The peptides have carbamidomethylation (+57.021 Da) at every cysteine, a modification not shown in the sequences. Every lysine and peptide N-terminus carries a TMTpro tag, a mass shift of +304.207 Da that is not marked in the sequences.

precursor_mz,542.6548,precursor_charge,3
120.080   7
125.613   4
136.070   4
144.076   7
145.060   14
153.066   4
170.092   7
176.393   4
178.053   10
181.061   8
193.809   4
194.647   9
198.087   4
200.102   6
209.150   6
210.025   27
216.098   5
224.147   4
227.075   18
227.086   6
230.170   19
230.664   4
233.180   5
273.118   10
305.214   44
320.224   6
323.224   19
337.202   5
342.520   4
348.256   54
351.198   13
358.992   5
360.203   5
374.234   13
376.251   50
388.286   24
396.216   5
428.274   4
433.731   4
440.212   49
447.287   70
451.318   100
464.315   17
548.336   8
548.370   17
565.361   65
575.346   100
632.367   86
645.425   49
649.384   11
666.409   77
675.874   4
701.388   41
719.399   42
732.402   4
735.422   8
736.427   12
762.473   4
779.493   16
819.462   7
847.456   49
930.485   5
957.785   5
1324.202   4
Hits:
1) AAQGSQLTNK, probability 0.99
PTMs: only the fixed ones; Monoisotopic mass: 1624.9394 Da; Precursor error: +2.0 ppm; Share of listed intensity explained: 66%; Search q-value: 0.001; Measured neutral mass: 1624.943 Da; Residues the ladder does not order: none
Interpreted peaks:
120.080   7 (n/a)
125.613   4 (n/a)
136.070   4 (n/a)
144.076   7 (n/a)
145.060   14 (internal-GS)
153.066   4 (n/a)
170.092   7 (n/a)
176.393   4 (n/a)
178.053   10 (n/a)
181.061   8 (n/a)
193.809   4 (n/a)
194.647   9 (n/a)
198.087   4 (internal-SQ-H2O)
200.102   6 (internal-AQ)
209.150   6 (n/a)
210.025   27 (n/a)
216.098   5 (internal-SQ)
224.147   4 (n/a)
227.075   18 (n/a)
227.086   6 (n/a)
230.170   19 (n/a)
230.664   4 (n/a)
233.180   5 (n/a)
273.118   10 (internal-QGS)
305.214   44 (whole tag)
320.224   6 (n/a)
323.224   19 (n/a)
337.202   5 (n/a)
342.520   4 (n/a)
348.256   54 (a1)
351.198   13 (n/a)
358.992   5 (n/a)
360.203   5 (n/a)
374.234   13 (n/a)
376.251   50 (b1)
388.286   24 (n/a)
396.216   5 (n/a)
428.274   4 (n/a)
433.731   4 (n/a)
440.212   49 (n/a)
447.287   70 (b2)
451.318   100 (y1)
464.315   17 (n/a)
548.336   8 (y2-NH3)
548.370   17 (n/a)
565.361   65 (y2)
575.346   100 (b3)
632.367   86 (b4)
645.425   49 (n/a)
649.384   11 (y3-NH3)
666.409   77 (y3)
675.874   4 (n/a)
701.388   41 (b5-H2O)
719.399   42 (b5)
732.402   4 (n/a)
735.422   8 (n/a)
736.427   12 (n/a)
762.473   4 (y4-NH3)
779.493   16 (y4)
819.462   7 (a6)
847.456   49 (b6)
930.485   5 (n/a)
957.785   5 (n/a)
1324.202   4 (n/a)

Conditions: The protease used was trypsin. Acquired on Orbitrap Exploris 480. Processing: isotope clusters collapsed and converted to charge 1; other peaks left as measured.